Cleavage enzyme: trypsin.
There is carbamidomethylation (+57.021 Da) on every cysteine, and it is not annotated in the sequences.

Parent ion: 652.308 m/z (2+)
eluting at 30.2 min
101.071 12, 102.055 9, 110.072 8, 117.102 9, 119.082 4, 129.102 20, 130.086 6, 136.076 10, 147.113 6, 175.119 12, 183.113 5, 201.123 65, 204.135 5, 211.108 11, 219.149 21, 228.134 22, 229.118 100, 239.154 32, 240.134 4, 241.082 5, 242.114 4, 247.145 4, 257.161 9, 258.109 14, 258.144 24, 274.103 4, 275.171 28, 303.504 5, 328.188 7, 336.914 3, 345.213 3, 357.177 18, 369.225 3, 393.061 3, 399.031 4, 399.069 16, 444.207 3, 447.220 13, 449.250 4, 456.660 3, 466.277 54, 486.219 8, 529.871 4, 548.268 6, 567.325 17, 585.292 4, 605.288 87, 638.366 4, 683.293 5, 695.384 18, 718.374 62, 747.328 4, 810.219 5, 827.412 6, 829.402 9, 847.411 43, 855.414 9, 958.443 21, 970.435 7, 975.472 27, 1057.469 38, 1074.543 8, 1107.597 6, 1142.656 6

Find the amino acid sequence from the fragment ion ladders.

The precursor's neutral mass is 1302.601 Da, given m/z 652.308 and charge 2+.

With water plus a proton (19.018) as the starting point, the y ladder from the C-terminus reads:
y1 175.119: +156.101 = R
y3 369.225: +194.106 = a mass that would fit P + P
y4 466.277: +97.052 = P
y5 567.325: +101.048 = T
y6 638.366: +71.041 = A
y7 695.384: +57.018 = G
y8 855.414: +160.030 = C(+57.02)
y9 970.435: +115.021 = D
y10 1057.469: +87.034 = S
How far from the last y ion to MH+? 246.14 = a gap, perhaps F + V

These steps get as far as [246.14]SDCGATP[194.106]R, leaving the gaps open.

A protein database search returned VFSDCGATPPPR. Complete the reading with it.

246.14: VF, 246.137 by calculation
194.106: PP, 194.106 by calculation
Its calculated mass is 1302.603 Da, and the precursor gives 1302.601.

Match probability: 99%
Assignments:
175.119,y1
369.225,y3
466.277,y4
567.325,y5
638.366,y6
695.384,y7
855.414,y8
970.435,y9
1057.469,y10
247.145,b2
449.250,y4-NH3
219.149,a2
Probably co-isolated: VEVQEIGTGDQK (2+, m/z 651.83): y1 147.113, b2 229.118, y2 275.171, b3 328.188, y4 447.220, y5 548.268, b5 585.292, y6 605.288, y7 718.374, y8 847.411, y9 975.472, y10 1074.543